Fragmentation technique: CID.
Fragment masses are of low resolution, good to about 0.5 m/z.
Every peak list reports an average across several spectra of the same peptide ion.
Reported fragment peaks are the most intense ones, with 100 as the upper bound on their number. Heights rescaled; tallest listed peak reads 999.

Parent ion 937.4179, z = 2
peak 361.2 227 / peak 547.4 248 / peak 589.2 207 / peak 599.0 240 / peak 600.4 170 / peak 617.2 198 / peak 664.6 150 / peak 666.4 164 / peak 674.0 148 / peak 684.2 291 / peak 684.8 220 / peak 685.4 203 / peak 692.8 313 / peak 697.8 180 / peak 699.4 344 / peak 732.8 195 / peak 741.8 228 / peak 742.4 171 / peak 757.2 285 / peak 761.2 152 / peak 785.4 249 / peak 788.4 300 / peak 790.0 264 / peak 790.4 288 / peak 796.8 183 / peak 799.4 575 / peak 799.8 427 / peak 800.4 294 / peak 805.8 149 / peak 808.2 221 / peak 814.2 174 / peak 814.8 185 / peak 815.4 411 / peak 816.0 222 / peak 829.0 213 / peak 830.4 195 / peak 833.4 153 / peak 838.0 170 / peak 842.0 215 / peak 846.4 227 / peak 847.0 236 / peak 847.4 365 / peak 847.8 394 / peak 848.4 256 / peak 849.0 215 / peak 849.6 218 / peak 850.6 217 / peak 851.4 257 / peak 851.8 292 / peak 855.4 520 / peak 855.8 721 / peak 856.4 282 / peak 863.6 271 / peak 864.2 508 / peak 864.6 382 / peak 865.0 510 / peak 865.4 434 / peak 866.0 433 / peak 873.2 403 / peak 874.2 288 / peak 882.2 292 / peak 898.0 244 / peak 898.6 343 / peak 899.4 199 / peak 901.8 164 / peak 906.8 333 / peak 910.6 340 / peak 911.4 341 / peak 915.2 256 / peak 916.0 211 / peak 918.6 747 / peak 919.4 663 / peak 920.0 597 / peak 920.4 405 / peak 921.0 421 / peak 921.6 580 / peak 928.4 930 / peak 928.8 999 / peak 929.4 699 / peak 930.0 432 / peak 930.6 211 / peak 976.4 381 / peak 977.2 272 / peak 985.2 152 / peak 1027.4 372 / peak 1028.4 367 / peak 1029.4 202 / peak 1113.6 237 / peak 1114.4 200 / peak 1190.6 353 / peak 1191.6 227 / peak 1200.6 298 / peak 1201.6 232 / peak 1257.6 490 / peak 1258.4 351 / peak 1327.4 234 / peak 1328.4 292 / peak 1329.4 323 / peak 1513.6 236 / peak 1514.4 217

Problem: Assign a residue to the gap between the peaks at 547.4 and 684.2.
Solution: That is a gap of 136.8, so it matches histidine (H) (residue mass 137.1).

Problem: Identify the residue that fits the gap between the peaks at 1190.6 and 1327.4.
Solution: The gap comes to 136.8. The residue that fits is histidine (H), residue mass 137.1.

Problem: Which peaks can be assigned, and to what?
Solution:
y3: 361.2
y5: 547.4
y6: 684.2
y7: 847.4
y8: 976.4
y9: 1113.6
y10: 1200.6
y11: 1257.6
y12(2+): 697.8
b5: 617.2
b7: 761.2
b9: 1027.4
b10: 1190.6
b11: 1327.4
b13: 1513.6
b15(2+): 864.6
y6-H2O: 666.4
y7-NH3: 830.4
a5: 589.2
prec-H2O(2+): 928.8
y9 iso1: 1114.4
b10 iso1: 1191.6
y10 iso1: 1201.6
y11 iso1: 1258.4
b13 iso1: 1514.4

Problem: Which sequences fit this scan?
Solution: MNFSHGSHEYHGETIK
Chance of being right: 0.99

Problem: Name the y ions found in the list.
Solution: y3, y5, y6, y7, y8, y9, y10, y11 and y12.